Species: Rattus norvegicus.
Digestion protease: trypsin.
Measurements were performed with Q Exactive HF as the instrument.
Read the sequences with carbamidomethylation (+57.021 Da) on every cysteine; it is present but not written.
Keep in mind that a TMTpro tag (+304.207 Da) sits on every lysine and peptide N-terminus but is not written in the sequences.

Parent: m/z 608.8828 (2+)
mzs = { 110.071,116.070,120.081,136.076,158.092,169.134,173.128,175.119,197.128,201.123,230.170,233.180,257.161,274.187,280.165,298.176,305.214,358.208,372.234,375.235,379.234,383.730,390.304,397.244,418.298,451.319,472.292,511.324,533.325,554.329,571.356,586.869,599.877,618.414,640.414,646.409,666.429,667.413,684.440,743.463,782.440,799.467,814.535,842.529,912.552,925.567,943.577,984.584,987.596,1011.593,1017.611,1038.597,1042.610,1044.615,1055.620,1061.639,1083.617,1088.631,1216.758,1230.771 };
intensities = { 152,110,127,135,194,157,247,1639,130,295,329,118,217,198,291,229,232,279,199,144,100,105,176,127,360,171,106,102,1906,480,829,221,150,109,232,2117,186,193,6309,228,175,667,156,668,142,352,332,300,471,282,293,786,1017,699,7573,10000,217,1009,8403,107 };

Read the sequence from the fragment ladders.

Since the precursor at m/z 608.8828 has charge 2+, its neutral mass is 1215.751 Da.

y series, read from the C-terminus, starting from water plus a proton (19.018):
y1 175.119: +156.101 = R
y2 274.187: +99.068 = V
y3 375.235: +101.048 = T
y5 571.356: +196.121 = possibly P + V
y6 684.440: +113.084 = L/I
y7 799.467: +115.027 = D
The whole peptide (MH+) lies 417.29 above the last y ion, matching L/I with the terminal +304.21

b ladder, read from the N-terminal end, beginning with a proton (1.007):
b1 418.298: +417.291 = L/I with the terminal +304.21
b2 533.325: +115.027 = D
b3 646.409: +113.084 = L/I
b4 743.463: +97.054 = P
b5 842.529: +99.066 = V
b6 943.577: +101.048 = T
The whole peptide (MH+ - H2O) lies 255.17 above the last b ion, matching possibly R + V

The peptide matched here is LDLPVTVR; its mass is calculated as 1215.751 Da. Note that the steps do not separate L from I.

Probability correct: 0.99
Fragment matches:
mz,ion
158.092,y1-NH3
175.119,y1
257.161,y2-NH3
274.187,y2
280.165,internal PVT-H2O
298.176,internal PVT
305.214,cleaved tag
358.208,y3-NH3
375.235,y3
390.304,a1
397.244,internal PVTV
418.298,b1
533.325,b2
554.329,y5-NH3
571.356,y5
599.877,parent-H2O^2
618.414,a3
646.409,b3
666.429,y6-H2O
667.413,y6-NH3
684.440,y6
743.463,b4
782.440,y7-NH3
799.467,y7
814.535,a5
842.529,b5
925.567,b6-H2O
943.577,b6
1216.758,parent